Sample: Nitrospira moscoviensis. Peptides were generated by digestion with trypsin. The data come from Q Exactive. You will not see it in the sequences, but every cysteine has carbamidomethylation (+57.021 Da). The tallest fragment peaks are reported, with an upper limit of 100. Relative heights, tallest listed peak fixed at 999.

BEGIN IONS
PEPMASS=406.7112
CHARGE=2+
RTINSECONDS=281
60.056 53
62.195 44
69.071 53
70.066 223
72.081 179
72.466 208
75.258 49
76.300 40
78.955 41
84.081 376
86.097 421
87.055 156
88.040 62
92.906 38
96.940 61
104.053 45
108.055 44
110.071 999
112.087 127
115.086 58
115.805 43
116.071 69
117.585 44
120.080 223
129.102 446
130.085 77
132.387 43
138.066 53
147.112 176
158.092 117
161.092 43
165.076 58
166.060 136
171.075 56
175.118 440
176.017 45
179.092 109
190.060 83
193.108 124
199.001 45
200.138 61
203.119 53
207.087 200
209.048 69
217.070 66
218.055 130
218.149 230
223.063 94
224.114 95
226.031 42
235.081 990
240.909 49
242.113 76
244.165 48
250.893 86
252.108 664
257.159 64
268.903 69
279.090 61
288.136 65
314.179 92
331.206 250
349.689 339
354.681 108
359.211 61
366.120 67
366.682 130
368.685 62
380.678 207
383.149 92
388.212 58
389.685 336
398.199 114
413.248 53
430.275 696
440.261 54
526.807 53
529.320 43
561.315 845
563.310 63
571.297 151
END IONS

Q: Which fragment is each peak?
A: y1+ +R 175.118, y3+ +GV 331.206, y4+ +V 430.275, y5+ +M 561.315, y6++ +H 349.689, b2+ +NH 252.108, b3+ +M 383.149, y1-NH3+ 158.092, y2-NH3+ 257.159, y3-NH3+ 314.179, y4-NH3+ 413.248, b2-NH3+ 235.081, b3-NH3+ 366.120, a1+ 87.055, a2+ 224.114, p-NH3++ 398.199, internal MVG 288.136, Imm-V 72.081, Imm-M 104.053, Imm-H 110.071, Imm-R-NH3 112.087

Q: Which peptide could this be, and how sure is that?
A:
1) NHMVGVR 99%

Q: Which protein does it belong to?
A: Glycerol-3-phosphate dehydrogenase [NAD(P)+] (gpsA, A0A0K2G7I1), residues 262 to 268.

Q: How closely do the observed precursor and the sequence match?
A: Theory gives m/z 406.7134; the error is then -5.5 ppm.

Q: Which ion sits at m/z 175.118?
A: m/z 175.118 represents y1+, namely the last residue (R), charge 1+.